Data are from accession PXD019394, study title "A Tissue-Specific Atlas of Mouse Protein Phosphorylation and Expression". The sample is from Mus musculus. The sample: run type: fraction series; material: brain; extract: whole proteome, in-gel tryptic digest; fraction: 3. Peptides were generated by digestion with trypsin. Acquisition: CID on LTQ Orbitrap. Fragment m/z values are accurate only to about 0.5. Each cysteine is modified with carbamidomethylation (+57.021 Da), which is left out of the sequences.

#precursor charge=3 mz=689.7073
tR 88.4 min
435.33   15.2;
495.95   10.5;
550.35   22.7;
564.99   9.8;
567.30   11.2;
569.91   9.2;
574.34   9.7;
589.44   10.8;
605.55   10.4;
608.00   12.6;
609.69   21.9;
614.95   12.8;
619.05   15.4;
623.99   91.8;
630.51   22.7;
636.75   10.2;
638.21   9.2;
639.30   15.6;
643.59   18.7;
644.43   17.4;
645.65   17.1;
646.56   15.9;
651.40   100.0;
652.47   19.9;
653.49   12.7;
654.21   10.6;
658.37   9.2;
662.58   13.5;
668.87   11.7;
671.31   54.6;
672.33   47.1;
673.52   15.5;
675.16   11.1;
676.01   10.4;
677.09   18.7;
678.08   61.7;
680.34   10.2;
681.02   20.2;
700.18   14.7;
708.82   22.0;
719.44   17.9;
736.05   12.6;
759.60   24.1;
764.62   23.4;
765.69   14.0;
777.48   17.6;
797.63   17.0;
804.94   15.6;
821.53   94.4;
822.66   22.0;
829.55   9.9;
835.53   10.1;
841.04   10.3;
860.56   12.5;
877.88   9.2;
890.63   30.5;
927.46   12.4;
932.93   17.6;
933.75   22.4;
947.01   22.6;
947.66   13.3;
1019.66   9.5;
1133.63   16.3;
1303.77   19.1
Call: TTALSGVFLENLGITDFIR
Estimated confidence: 99%
Modified residues: none
Monoisotopic mass: 2066.1048 Da
Precursor error: -2.3 ppm
Intensity explained: 49%
Cleavages seen: 13 of 18
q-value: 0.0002
From protein: Contactin-associated protein-like 4 (Cntnap4, Q99P47)
Species: Mus musculus
Observed mass: 2066.100 Da
Order taken from the database: T1-L4, G6-V7, F17-I18
Peak labels: {"y5": 651.40, "y7": 821.53, "b12++": 623.99, "b17++ or b9": 890.63, "b15++": 759.60, "y6": 764.62, "b7": 630.51, "y4": 550.35, "b18++": 947.01, "y7 isotope": 822.66, "b13": 1303.77, "b13-H2O++": 643.59, "y12++": 719.44, "b8": 777.48, "y14++": 797.63, "b11": 1133.63, "y3": 435.33, "y6 isotope": 765.69, "b12-H2O++": 614.95, "b11++": 567.30, "y10++": 589.44, "y15++": 841.04, "b10": 1019.66}